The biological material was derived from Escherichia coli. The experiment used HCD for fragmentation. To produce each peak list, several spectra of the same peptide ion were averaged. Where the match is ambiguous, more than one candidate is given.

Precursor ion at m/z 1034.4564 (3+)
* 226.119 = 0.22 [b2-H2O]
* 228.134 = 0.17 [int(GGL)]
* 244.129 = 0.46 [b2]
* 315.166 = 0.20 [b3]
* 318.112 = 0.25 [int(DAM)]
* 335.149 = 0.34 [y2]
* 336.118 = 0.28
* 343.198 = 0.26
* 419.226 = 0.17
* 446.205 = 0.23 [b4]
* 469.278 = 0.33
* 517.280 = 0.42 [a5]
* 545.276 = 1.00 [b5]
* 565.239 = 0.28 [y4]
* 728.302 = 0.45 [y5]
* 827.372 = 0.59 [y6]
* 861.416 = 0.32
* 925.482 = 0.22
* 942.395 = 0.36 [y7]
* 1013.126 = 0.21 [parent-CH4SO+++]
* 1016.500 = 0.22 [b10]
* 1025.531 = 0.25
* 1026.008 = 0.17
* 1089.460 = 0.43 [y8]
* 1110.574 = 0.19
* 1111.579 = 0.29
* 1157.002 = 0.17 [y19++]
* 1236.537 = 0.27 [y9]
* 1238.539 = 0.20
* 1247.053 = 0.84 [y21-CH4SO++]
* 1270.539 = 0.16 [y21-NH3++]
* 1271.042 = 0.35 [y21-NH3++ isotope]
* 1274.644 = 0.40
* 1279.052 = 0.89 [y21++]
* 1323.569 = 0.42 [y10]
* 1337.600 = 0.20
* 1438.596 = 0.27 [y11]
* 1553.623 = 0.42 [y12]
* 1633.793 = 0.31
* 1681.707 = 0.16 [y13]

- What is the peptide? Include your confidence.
  KDAMVPM[Oxidation]GGLLC[Carbamidomethyl]MKDDSFFDVYTEC[Carbamidomethyl]R
Probability correct: 98%

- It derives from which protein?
  Tryptophanase (tnaA, P0A853), residues 270 to 295.

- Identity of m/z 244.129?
  That peak, m/z 244.129, is b2: the first 2 residues (KD), charge 1+.

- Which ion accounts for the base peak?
  The peak at m/z 545.276 belongs to b5, i.e. the first 5 residues (KDAMV), charge 1+.